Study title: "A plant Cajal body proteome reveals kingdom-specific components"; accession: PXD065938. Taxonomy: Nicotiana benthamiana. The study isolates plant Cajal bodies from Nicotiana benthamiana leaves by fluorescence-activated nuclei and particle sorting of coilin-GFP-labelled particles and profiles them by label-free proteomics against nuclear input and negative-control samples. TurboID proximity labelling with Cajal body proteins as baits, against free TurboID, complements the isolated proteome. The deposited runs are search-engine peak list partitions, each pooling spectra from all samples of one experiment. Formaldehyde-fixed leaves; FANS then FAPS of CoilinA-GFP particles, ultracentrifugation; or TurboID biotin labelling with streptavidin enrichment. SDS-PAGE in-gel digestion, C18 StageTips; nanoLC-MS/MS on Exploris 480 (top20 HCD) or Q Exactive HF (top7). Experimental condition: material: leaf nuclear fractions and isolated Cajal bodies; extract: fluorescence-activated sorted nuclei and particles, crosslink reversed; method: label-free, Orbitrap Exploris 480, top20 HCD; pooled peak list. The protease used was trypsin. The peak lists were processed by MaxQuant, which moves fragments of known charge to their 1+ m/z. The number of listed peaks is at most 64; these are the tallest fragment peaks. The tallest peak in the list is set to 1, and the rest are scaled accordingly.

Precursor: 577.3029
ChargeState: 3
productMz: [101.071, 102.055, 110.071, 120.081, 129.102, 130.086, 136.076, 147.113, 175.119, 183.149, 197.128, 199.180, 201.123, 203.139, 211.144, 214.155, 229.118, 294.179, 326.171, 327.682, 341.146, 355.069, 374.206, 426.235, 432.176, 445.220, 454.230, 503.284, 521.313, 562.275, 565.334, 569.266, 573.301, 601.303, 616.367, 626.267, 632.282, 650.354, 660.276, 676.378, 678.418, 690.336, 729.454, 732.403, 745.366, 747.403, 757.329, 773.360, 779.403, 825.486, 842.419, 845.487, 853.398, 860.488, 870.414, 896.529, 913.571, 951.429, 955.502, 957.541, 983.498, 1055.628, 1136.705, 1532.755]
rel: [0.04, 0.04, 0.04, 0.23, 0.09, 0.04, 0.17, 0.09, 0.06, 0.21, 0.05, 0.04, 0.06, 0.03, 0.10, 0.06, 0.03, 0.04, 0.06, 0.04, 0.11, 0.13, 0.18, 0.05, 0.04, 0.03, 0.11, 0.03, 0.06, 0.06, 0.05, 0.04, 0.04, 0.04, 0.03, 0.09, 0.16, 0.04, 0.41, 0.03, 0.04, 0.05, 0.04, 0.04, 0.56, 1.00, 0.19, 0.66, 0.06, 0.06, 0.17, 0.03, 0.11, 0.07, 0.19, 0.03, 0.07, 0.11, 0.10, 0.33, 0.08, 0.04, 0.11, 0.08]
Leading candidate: IDRDC(+57.02)LPLPENLFK
Assignment confidence: 0.99
Molecular formula: C77H124N20O23S
Explained intensity: 69%
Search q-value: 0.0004
Order not shown by the fragments: I1-D2, R3-C5, N11-L12
Explained peaks: 147.11 [y1 +K], 294.18 [y2 +F], 521.31 [y4 +NL], 650.35 [y5 +E], 747.40 [y6 +P], 374.21 [y6++], 860.49 [y7 +L], 957.54 [y8 +P], 229.12 [b2 +ID], 660.28 [b5 +RDC(+57.02)], 773.36 [b6 +L], 870.41 [b7 +P], 983.50 [b8 +L], 129.10 [y1-H2O], 130.09 [y1-NH3], 201.12 [a2], 632.28 [a5], 745.37 [a6], 842.42 [a7], 955.50 [a8], 183.15 [internal LP-CO], 211.14 [internal LP], 341.15 [internal PEN], 454.23 [internal LPEN], 102.06 [immonium E], 120.08 [immonium F]